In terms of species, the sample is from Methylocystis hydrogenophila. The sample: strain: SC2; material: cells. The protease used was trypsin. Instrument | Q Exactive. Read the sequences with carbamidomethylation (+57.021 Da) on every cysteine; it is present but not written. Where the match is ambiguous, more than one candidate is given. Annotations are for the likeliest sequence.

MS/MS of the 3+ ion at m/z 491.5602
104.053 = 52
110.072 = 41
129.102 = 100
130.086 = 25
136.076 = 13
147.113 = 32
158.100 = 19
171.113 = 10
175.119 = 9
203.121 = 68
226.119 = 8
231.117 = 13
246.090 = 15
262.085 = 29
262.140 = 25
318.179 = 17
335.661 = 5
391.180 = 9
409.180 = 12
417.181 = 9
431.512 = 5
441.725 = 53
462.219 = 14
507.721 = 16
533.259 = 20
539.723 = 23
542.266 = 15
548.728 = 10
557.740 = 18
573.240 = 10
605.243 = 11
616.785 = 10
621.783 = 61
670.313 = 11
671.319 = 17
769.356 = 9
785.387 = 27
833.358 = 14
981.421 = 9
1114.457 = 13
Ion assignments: y1 +K (147.11), y2 +D (262.14), y3 +E (391.18), y4 +A (462.22), y5 +A (533.26), y6 +H (670.31), y6++ (335.66), y10 (1114.46), y10++ (557.74), y11++ +K (621.78), y12++ +V (671.32), b2 +MV (231.12), y1-H2O (129.10), y1-NH3 (130.09), y9-H2O (981.42), y10-H2O++ (548.73), a2 (203.12), internal-EHAA (409.18), immonium M (104.05), immonium H (110.07)
Peptide call: MVKDAEEHAAEDK (prob. 99%)
Mods: none
Chemical formula: C60H97N17O24S
Calculated mass: 1471.6613 Da
Mass error: -1.7 ppm
Matched intensity: 63%
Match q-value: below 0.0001
Measured neutral mass: 1471.659 Da